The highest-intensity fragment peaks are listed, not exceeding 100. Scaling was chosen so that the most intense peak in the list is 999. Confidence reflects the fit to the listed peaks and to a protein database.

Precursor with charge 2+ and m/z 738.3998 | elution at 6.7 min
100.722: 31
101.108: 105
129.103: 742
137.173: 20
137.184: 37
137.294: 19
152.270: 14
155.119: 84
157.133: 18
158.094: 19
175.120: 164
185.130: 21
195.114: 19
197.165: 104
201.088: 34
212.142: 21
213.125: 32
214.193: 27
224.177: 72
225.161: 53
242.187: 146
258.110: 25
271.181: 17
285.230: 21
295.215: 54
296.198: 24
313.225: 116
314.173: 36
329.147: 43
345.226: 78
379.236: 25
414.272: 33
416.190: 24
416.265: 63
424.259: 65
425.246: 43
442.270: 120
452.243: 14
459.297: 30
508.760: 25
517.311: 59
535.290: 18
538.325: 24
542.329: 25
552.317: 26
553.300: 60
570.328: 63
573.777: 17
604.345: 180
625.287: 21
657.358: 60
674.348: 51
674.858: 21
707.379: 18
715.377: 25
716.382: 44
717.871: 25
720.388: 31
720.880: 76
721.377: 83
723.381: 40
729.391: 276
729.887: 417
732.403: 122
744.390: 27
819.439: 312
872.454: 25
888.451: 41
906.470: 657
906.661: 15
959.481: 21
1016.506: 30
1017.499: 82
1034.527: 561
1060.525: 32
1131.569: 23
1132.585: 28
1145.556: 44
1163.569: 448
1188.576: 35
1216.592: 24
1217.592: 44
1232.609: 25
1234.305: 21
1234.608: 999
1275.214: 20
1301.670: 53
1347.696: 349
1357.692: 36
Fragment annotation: y12 at 1234.608, y9 at 906.470, y10 at 1034.527, y11 at 1163.569, prec-NH3++ at 729.887, y13 at 1347.696, y8 at 819.439, prec-H2O++ at 729.391, y6 at 604.345, y1 at 175.120, b2 at 242.187, y7 at 732.403, b4 at 442.270, b3 at 313.225, a1 at 101.108, y10-NH3 at 1017.499, y3 at 345.226, b2-H2O at 224.177, b4-H2O at 424.259, b5 at 570.328, y4 at 416.265, b6 at 657.358, b5-NH3 at 553.300, y5 at 517.311, b3-H2O at 295.215, b2-NH3 at 225.161, b13 at 1301.670, y13++ at 674.348, y12-NH3 at 1217.592, y11-H2O at 1145.556, internal AEQ at 329.147, b4-NH3 at 425.246, y9-H2O at 888.451, internal LAE at 314.173, b12 at 1188.576, internal AE at 201.088, a4 at 414.272, b10 at 1060.525, y10-H2O at 1016.506, a2 at 214.193, b7 at 744.390, b5-H2O at 552.317, a5 at 542.329, internal EQ at 258.110, y10-H2O++ at 508.760, y7-NH3 at 715.377, b8 at 872.454, b3-NH3 at 296.198, y12-H2O at 1216.592, b11 at 1131.569, b9 at 959.481, internal LA at 185.130, a3 at 285.230, y1-NH3 at 158.094, internal LA-CO at 157.133, y2-NH3 at 271.181, y11-NH3++ at 573.777
Peptide call: KLAEQSSQSTAGIR, 0.99
Molecular formula: C60H106N20O23; Monoisotopic mass: 1474.7740 Da; Backbone bonds with an ion: 13 of 13; Taxon: Acididesulfobacillus acetoxydans; Stretches of unproven order: none

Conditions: The specimen is from Acididesulfobacillus acetoxydans. The peptides come from proteins digested with trypsin. The instrument in this experiment was Orbitrap Exploris 480; ions were fragmented by HCD.